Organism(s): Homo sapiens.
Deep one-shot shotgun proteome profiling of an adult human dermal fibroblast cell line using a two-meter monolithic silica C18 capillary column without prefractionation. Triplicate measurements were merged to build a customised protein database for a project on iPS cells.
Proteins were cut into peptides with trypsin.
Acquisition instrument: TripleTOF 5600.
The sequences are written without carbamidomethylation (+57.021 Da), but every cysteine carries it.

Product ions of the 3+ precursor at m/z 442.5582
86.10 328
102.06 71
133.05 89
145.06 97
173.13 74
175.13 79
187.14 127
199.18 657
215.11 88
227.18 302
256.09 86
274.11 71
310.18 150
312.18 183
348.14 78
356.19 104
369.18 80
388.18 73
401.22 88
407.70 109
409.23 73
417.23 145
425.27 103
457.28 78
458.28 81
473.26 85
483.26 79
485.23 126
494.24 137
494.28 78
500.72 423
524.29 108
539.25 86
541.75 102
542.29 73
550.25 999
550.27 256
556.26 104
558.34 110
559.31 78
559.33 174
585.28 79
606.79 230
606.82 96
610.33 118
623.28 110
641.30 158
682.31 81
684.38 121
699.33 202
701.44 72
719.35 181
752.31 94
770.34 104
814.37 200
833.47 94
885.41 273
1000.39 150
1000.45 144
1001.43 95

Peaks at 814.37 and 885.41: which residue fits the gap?
Delta = 71.04; match: alanine (A) (residue mass 71.04).

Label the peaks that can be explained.
86.10: imm(L/I), 133.05: imm(C(cam)), 199.18: a2, 215.11: internal-VD, 227.18: b2, 312.18: y2, 500.72: y8(2+), 541.75: y9-NH3(2+), 550.25: y9(2+), 585.28: y4, 606.79: y10(2+), 682.31: y5-NH3, 699.33: y5, 814.37: y6, 885.41: y7

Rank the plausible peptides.
LLVDADNCLHR
ID confidence: 0.99
Next best: none in contention

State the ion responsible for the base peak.
mz=550.25; ion=y9(2+); description=the last 9 residues (VDADNCLHR), charge 2+

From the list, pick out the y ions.
y2, y4, y5, y6, y7, y8, y9 and y10.